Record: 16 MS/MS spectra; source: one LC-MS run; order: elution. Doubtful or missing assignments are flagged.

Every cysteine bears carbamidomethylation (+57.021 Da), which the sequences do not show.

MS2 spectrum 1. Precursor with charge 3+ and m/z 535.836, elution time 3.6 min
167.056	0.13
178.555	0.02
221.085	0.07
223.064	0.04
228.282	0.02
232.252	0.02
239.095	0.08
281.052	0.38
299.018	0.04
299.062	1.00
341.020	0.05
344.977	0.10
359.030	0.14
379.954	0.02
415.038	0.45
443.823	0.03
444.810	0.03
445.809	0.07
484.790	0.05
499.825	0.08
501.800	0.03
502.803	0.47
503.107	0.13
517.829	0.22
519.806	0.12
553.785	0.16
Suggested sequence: not identified

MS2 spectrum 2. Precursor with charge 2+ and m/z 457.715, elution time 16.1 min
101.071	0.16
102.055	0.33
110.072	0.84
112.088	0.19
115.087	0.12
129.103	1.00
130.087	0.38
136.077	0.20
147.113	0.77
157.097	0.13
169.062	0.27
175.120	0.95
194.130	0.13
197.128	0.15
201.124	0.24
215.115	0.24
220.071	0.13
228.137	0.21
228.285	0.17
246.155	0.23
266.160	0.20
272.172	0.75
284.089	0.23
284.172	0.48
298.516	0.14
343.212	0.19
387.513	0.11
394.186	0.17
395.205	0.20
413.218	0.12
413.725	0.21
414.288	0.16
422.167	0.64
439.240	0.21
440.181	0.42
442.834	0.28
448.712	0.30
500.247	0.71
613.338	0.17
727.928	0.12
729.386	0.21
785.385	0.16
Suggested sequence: EGDLSEHK
Probability: 0.98
Peak identities: 102.055: a1, 110.072: H immonium, 129.103: y1-18, 130.087: y1-17, 147.113: y1, 169.062: b2-18, 266.160: y2-18, 284.089: b3-18, 284.172: y2, 395.205: y3-18, 413.218: y3, 448.712: precursor-18^2, 500.247: y4, 613.338: y5, 785.385: y7

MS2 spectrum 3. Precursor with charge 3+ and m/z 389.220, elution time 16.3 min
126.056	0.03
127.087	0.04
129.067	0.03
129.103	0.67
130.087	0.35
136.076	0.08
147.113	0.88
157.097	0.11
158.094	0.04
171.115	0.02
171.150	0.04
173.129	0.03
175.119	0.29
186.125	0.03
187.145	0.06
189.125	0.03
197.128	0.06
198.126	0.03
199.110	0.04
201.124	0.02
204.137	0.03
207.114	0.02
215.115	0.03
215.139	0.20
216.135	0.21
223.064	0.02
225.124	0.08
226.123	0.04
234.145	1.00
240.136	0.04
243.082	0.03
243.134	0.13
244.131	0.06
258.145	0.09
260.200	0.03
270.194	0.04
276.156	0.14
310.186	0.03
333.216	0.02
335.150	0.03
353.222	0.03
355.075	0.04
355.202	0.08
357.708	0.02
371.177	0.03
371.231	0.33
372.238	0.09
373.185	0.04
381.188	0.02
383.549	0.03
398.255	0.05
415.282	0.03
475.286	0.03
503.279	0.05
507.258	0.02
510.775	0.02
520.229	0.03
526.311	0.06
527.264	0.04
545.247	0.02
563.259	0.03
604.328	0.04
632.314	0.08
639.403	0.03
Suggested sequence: RIQQIHNEK
Probability: 0.85
Peak identities: 127.087: b2-17^2, 129.103: y1-18, 130.087: y1-17, 147.113: y1, 258.145: y2-18, 270.194: b2, 276.156: y2, 383.549: precursor-17^3, 398.255: b3, 526.311: b4, 527.264: y4, 639.403: b5

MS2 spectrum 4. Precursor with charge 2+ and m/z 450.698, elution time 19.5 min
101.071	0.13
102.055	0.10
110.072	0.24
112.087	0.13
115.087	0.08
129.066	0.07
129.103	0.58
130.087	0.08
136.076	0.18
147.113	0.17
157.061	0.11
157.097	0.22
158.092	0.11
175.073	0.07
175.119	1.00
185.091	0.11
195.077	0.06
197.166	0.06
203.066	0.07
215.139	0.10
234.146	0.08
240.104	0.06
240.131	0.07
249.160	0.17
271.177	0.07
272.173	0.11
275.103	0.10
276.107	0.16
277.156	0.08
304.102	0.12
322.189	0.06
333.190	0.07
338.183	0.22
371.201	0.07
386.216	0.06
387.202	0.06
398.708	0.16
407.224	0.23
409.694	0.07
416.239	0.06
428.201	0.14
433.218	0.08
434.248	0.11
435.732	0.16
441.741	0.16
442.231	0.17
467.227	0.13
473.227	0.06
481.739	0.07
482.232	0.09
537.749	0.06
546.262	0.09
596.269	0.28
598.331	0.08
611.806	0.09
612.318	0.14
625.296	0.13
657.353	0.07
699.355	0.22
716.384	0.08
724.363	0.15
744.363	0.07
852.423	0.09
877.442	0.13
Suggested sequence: QM(+15.99)YEASR
Probability: 0.45
Peak identities: 101.071: a1, 102.055: E immonium, 112.087: R-17 immonium, 136.076: Y immonium, 158.092: y1-17, 175.119: y1, 333.190: y3, 625.296: y5
Another precursor seems to contribute: KLEQQKEEYR, charge 3, m/z 450.91; its peaks: 338.183: y2, 467.227: y3, 596.269: y4, 724.363: y5, 852.423: y6

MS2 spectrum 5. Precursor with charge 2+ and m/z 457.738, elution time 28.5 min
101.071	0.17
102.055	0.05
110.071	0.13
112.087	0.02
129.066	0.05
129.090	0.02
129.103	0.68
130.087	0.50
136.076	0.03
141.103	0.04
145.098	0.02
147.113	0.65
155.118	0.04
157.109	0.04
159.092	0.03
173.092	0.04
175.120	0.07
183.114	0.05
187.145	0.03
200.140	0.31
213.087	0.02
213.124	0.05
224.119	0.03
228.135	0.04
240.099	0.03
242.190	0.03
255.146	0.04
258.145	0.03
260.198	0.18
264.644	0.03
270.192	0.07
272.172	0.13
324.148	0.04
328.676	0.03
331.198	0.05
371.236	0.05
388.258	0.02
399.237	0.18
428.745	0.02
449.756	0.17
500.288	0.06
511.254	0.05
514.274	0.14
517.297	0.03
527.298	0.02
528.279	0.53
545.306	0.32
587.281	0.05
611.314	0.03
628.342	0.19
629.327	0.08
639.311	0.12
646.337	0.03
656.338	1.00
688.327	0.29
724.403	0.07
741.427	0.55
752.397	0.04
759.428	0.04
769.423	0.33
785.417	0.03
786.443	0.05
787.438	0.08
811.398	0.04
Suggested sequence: ERDLEPR
Probability: 0.35
Lower-ranked matches: EIREDPR, 0.25
The fragments do not clearly separate these candidates.
Peak identities for the leading candidate: 102.055: a1, 112.087: R-17 immonium, 157.109: y1-18, 175.120: y1, 255.146: y2-17, 272.172: y2, 611.314: y5-18, 629.327: y5, 785.417: y6

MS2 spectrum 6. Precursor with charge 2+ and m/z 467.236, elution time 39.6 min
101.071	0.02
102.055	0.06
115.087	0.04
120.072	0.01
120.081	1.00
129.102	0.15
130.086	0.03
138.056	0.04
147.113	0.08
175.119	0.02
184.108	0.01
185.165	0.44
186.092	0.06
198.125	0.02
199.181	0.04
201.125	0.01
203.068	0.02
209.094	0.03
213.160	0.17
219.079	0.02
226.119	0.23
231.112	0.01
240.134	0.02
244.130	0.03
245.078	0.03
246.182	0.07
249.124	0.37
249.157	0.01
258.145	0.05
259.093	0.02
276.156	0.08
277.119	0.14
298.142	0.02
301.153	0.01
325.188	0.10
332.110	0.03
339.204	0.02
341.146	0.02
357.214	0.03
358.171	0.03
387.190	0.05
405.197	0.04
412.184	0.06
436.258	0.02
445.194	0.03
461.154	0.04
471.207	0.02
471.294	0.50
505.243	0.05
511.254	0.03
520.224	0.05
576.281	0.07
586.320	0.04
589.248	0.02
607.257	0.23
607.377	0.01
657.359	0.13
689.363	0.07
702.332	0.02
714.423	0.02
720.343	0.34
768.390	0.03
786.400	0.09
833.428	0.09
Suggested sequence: FEADPQVK
Probability: 0.95
Peak identities: 101.071: Q immonium, 102.055: E immonium, 120.081: F immonium, 129.102: y1-18, 130.086: y1-17, 147.113: y1, 198.125: internal PQ-28, 226.119: internal PQ, 246.182: y2, 249.124: a2, 277.119: b2, 325.188: internal PQV, 341.146: internal DPQ, 357.214: y3-17, 412.184: internal ADPQ, 471.294: y4, 586.320: y5, 657.359: y6, 768.390: y7-18, 786.400: y7

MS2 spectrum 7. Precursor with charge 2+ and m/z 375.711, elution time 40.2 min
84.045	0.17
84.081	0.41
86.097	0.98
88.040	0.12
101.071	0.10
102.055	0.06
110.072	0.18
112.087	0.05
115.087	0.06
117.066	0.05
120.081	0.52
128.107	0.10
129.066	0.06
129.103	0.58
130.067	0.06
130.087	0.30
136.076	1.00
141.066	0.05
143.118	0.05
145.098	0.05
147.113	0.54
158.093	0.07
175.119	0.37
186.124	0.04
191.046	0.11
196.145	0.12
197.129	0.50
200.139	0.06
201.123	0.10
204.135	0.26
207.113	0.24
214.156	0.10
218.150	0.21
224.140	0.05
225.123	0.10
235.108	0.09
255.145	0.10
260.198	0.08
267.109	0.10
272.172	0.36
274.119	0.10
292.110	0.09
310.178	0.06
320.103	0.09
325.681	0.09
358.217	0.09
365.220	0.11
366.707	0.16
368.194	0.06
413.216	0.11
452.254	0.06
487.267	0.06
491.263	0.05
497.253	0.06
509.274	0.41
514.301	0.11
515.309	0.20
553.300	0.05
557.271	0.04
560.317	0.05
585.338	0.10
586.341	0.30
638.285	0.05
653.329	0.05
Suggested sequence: QLGSFAK
Probability: 0.95
Peak identities: 84.045: Q-17 immonium, 84.081: K-17 immonium, 86.097: L/I immonium, 101.071: a1, 120.081: F immonium, 129.103: y1-18, 130.087: y1-17, 147.113: y1, 200.139: y2-18, 201.123: y2-17, 214.156: a2, 218.150: y2, 224.140: b2-18, 225.123: b2-17, 365.220: y3, 366.707: precursor-18^2, 368.194: b4-18, 452.254: y4, 491.263: y5-18, 509.274: y5

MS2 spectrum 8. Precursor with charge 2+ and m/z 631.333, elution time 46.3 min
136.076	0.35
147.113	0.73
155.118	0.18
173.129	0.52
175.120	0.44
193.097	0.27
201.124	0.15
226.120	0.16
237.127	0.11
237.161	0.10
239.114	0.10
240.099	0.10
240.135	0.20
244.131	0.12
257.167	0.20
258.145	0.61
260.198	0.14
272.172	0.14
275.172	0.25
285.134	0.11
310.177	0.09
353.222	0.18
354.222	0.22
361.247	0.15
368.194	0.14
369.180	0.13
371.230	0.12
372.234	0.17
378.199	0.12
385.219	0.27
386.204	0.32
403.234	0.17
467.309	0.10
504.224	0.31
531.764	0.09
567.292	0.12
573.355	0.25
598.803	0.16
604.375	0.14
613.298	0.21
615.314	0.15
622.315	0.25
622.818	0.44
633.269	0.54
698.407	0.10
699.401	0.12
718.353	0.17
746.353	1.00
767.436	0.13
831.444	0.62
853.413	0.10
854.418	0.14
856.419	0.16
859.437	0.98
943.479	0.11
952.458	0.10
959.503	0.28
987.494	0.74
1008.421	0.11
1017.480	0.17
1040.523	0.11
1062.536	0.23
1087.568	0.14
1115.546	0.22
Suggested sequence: RTMDELIQQK
Probability: 0.95
Peak identities: 147.113: y1, 258.145: y2-17, 275.172: y2, 385.219: y3-18, 386.204: y3-17, 403.234: y3, 504.224: b4, 622.818: precursor-17^2, 633.269: b5, 718.353: a6, 746.353: b6, 831.444: a7, 859.437: b7, 959.503: a8, 987.494: b8, 1115.546: b9

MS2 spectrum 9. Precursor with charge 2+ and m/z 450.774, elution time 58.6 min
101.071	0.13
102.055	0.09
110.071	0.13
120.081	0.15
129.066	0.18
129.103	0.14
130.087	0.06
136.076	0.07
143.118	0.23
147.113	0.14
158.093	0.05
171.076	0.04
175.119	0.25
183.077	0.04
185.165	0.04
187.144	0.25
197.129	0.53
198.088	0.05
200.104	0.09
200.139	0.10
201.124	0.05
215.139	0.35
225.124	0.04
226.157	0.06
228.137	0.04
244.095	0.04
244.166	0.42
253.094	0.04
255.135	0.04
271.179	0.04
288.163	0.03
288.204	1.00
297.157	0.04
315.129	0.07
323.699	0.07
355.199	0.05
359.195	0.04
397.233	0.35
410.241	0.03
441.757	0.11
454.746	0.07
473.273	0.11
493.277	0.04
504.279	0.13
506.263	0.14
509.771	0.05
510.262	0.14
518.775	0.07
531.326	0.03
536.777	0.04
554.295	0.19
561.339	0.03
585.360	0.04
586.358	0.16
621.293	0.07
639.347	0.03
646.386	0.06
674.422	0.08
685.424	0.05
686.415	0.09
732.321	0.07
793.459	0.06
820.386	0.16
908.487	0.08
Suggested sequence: no reliable match

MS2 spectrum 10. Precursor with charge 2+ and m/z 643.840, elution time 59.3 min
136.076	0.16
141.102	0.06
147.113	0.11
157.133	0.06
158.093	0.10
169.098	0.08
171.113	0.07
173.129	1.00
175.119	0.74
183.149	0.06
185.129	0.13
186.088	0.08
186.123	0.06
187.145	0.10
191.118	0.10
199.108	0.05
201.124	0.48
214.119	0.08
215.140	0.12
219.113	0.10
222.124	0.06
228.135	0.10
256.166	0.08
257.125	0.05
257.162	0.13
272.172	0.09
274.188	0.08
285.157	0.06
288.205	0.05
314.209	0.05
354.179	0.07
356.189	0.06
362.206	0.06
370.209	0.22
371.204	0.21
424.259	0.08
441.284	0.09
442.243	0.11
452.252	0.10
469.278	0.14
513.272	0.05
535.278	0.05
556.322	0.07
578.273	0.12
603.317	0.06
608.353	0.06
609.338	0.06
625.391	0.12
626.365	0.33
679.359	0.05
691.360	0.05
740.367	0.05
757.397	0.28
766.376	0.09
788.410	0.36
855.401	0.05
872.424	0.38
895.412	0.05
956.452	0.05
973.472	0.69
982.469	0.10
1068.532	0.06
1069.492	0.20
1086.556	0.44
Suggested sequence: SILTDNSNGPIR
Probability: 0.98
Peak identities: 158.093: y1-17, 173.129: a2, 175.119: y1, 187.145: internal LT-28, 201.124: b2, 215.140: internal LT, 288.205: y2, 314.209: b3, 556.322: y5, 740.367: y7-17, 757.397: y7, 855.401: y8-17, 872.424: y8, 956.452: y9-17, 973.472: y9, 1086.556: y10

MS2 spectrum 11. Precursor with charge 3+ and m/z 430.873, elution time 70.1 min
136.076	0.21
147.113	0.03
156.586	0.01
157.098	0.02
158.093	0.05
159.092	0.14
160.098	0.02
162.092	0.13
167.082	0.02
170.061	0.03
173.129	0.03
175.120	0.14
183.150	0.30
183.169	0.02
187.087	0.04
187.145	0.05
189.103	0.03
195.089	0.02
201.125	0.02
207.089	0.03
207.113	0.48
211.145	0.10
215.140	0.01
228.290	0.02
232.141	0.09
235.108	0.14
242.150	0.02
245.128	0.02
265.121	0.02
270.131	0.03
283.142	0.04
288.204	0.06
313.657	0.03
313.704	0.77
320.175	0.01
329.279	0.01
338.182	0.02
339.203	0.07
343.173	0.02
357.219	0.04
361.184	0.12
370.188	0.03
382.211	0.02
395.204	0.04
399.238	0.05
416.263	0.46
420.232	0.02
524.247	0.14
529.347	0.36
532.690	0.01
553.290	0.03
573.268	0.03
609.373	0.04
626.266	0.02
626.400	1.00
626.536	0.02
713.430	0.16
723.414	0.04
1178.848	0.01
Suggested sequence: SLHGWWYEGR
Probability: 0.95
Peak identities: 136.076: Y immonium, 158.093: y1-17, 159.092: W immonium, 173.129: a2, 175.120: y1, 189.103: b4-18^2, 201.125: b2, 232.141: y2, 320.175: b3-18, 338.182: b3, 343.173: y3-18, 361.184: y3, 395.204: b4, 524.247: y4
Another precursor seems to contribute: FSPIQLR, charge 2, m/z 430.75; its peaks: 235.108: b2, 288.204: y2, 416.263: y3, 529.347: y4, 626.400: y5, 713.430: y6

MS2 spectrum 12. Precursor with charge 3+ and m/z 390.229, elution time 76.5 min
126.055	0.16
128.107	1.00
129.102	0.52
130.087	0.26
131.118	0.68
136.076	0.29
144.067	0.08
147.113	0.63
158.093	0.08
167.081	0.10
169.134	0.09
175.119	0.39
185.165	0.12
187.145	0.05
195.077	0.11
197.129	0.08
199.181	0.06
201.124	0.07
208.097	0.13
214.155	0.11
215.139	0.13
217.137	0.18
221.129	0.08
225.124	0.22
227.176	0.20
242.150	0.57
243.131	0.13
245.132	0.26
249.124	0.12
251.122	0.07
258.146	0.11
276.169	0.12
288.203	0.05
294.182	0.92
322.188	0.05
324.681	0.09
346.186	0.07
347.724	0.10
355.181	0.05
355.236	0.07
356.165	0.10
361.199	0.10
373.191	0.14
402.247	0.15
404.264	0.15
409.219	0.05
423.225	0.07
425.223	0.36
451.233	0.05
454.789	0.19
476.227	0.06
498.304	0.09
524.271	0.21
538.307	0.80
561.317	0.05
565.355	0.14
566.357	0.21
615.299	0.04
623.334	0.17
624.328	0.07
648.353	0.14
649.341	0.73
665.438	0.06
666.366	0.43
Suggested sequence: no peptide assigned

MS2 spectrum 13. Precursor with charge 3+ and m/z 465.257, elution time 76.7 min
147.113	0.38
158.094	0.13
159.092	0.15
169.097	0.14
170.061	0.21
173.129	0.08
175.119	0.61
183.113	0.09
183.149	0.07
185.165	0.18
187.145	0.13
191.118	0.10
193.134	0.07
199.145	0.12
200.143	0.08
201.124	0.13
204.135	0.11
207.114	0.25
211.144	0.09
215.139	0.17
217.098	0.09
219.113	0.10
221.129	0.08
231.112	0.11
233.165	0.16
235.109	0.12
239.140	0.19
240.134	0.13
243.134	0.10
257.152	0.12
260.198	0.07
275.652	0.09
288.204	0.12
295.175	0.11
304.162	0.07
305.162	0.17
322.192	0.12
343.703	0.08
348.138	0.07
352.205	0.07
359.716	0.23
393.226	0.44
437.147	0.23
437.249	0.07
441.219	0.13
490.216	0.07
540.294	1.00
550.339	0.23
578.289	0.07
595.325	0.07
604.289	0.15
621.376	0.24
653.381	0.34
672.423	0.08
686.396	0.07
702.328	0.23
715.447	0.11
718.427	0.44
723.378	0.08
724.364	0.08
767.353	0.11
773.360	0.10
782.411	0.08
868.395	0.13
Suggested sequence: QKLQNELFAFR
Probability: 0.98
Peak identities: 158.094: y1-17, 175.119: y1, 240.134: b2-17, 305.162: y2-17, 322.192: y2, 393.226: y3, 540.294: y4, 595.325: b5-17, 653.381: y5, 723.378: b6-18, 724.364: b6-17

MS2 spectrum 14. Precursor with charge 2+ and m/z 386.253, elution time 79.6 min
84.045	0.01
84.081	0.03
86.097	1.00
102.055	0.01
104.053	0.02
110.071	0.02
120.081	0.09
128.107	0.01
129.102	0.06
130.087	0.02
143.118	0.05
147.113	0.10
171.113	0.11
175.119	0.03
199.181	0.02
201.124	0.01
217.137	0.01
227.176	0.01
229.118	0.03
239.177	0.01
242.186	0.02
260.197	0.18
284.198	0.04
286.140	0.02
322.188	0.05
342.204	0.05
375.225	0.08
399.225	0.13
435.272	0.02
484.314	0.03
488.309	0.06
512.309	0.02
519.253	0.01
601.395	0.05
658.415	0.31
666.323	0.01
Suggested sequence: IGLIDIK
Probability: 0.95
Peak identities: 84.081: K-17 immonium, 86.097: L/I immonium, 129.102: y1-18, 130.087: y1-17, 143.118: a2, 147.113: y1, 171.113: b2, 199.181: internal LI-28, 201.124: internal ID-28, 227.176: internal LI, 229.118: internal ID, 242.186: y2-18, 260.197: y2, 284.198: b3, 342.204: internal LID, 375.225: y3, 399.225: internal GLID, 484.314: a5, 488.309: y4, 512.309: b5, 601.395: y5, 658.415: y6

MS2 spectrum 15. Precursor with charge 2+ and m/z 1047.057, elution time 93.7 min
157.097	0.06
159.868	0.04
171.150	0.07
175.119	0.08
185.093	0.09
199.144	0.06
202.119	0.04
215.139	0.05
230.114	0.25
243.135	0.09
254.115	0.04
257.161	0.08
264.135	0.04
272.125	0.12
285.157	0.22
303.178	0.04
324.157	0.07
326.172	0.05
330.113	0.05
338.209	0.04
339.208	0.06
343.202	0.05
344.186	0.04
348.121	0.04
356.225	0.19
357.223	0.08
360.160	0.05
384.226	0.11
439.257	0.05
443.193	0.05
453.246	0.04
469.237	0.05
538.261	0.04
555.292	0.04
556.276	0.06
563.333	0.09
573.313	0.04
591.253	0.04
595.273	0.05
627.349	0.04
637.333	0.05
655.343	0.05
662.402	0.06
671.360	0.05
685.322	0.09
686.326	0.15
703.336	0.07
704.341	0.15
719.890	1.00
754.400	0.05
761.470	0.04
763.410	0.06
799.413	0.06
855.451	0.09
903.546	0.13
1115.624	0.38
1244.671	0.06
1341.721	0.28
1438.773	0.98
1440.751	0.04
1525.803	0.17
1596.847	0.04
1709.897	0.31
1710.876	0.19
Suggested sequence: no peptide assigned

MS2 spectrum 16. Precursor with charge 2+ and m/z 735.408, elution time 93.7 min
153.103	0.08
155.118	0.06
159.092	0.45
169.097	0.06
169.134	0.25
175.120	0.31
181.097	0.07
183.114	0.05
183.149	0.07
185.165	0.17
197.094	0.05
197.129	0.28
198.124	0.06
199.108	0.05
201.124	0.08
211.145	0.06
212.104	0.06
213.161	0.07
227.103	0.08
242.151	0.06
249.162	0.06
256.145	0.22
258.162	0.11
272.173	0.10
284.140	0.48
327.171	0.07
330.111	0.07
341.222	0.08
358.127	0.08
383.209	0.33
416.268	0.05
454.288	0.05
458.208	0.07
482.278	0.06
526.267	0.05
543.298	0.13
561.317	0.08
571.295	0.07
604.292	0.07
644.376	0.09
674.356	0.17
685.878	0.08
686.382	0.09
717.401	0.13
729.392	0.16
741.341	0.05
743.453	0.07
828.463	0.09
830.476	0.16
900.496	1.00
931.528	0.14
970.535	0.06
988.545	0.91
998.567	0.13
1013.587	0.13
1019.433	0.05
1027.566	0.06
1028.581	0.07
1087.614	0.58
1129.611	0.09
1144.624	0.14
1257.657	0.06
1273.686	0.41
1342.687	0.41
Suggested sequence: VPWVGTSVVELQR
Probability: 0.99
Peak identities: 159.092: W immonium, 169.134: a2, 175.120: y1, 197.129: b2, 242.151: internal LQ, 256.145: internal PW-28, 284.140: internal PW, 383.209: b3, 482.278: b4, 644.376: y5, 685.878: y12^2, 686.382: y12^2 M+1, 830.476: y7, 931.528: y8, 970.535: y9-18, 988.545: y9, 1087.614: y10, 1273.686: y11

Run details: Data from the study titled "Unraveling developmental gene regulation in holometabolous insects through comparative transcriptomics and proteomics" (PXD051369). Species: Bombyx mori. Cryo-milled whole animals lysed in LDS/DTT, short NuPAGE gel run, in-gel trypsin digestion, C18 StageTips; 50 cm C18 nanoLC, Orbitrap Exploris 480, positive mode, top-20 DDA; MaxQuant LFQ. Proteolysis: trypsin. Instrument and fragmentation method: Orbitrap Exploris 480, HCD.